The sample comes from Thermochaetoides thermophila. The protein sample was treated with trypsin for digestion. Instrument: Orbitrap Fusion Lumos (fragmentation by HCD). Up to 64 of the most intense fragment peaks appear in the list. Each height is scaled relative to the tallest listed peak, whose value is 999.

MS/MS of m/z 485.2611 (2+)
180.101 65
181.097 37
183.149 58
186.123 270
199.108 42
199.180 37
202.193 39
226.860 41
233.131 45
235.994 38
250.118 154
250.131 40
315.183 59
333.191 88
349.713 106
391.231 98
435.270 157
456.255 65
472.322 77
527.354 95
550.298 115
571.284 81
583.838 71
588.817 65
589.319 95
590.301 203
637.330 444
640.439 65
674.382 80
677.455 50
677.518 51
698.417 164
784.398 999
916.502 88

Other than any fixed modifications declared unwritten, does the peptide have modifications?
No.

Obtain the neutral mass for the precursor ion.
968.508 Da, from (m/z − 1.00728) × 2.

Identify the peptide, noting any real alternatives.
{"GKFSDLFR": 0.99}

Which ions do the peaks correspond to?
y6 784.40
y5 637.33
b2 186.12
y3 435.27
y4 550.30
b3 333.19
b3-H2O 315.18

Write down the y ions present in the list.
y3, y4, y5 and y6.

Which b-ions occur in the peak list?
b2 and b3.